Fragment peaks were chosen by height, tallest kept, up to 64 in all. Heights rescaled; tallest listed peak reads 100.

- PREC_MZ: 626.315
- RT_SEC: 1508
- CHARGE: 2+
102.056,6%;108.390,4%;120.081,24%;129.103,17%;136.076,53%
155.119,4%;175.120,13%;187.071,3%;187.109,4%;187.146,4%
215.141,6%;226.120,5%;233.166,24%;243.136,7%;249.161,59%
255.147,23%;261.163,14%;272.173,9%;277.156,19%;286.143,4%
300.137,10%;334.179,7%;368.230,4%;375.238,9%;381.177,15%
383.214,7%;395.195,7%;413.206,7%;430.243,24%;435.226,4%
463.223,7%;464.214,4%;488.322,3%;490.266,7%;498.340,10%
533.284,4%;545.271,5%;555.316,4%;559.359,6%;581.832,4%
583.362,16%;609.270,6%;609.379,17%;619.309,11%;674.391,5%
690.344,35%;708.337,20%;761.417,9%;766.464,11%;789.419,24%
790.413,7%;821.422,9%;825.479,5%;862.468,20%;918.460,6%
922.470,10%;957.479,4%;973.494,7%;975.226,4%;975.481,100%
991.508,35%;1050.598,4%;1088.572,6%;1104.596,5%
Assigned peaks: 102.06 immonium E | 136.08 immonium Y | 175.12 y1 | 187.07 internal GE | 249.16 a2 | 277.16 b2 | 286.14 internal GEV | 334.18 b3 | 375.24 y3 | 435.23 a4 | 463.22 b4 | 490.27 y4 | 619.31 y5 | 690.34 y6 | 789.42 y7 | 918.46 y8 | 957.48 y9-H2O | 975.48 y9 | 1088.57 y10
Call: YLGEVAEDISR
Estimated confidence: probable
Explained intensity: 46% | Backbone bonds with an ion: 9 of 10 | From protein: endopeptidase La (SAMN02745219_03050, A0A1M6L4L8) | Location: 274-284 | Measured neutral mass: 1250.615 Da | Stretches of unproven order: I9-S10
Probable co-eluting peptide: ESLTIYDPASR (2+, m/z 626.32): 430.24 y4 | 545.27 y5 | 708.34 y6 | 821.42 y7 | 922.47 y8

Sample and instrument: Sample source (organism): Desulfofundulus sp. TPOSR. Recorded for this sample: strain: TPOSR (DSM 110707); genome: GCF_011393055.1; material: cells; treatment: methanol (20 mM) as electron donor; time: mid-exponential phase. Proteins were cut into peptides with trypsin. MS/MS on Orbitrap Exploris 480, fragmentation by HCD.